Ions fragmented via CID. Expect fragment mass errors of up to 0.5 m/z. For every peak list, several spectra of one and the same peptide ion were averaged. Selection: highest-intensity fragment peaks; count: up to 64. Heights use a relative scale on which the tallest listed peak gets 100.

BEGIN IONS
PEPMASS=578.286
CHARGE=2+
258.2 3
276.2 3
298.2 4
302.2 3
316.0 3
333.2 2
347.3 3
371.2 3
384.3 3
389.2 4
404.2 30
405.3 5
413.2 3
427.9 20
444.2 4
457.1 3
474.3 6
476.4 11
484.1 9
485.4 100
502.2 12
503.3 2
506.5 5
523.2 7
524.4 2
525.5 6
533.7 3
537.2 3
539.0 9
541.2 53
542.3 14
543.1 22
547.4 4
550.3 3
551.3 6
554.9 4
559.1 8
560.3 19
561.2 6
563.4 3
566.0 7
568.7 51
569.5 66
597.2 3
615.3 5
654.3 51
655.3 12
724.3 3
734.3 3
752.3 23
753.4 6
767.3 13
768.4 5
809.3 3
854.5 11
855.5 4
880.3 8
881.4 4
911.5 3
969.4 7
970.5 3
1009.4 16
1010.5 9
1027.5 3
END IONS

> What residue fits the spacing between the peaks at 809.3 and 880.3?
With a residue mass of 71.0, alanine (A) matches the gap of 71.0.

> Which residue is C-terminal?
K, lysine.

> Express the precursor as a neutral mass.
The value is 1154.557 Da, the product of (m/z − 1.00728) and 2.

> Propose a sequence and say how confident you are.
ADDSLIHGAEK
Conf.: 99%

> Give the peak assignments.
{"y9^2+": 485.4, "precursor-H2O^2+": 569.5, "y5": 541.2, "y6": 654.3, "y4": 404.2, "b7": 752.3, "y8^2+": 427.9, "b10": 1009.4, "y5 13C": 542.3, "y7": 767.3, "b5": 502.2, "y6 13C": 655.3, "y8": 854.5, "y9-H2O^2+": 476.4, "b10 13C": 1010.5, "b5-H2O": 484.1, "b9": 880.3, "y9": 969.4, "y5-H2O": 523.2, "b7 13C": 753.4, "b6": 615.3, "y4 13C": 405.3, "y7 13C": 768.4, "y8 13C": 855.5, "b4": 389.2, "b9 13C": 881.4, "b6-H2O": 597.2, "y2": 276.2, "b4-H2O": 371.2, "y9 13C": 970.5, "a7": 724.3, "b8": 809.3, "b7-H2O": 734.3, "b5 13C": 503.3}

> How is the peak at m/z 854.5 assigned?
Ion: y8. m/z: 854.5. Corresponds to the last 8 residues (SLIHGAEK), charge 1+.

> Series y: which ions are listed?
y2, y4, y5, y6, y7, y8 and y9.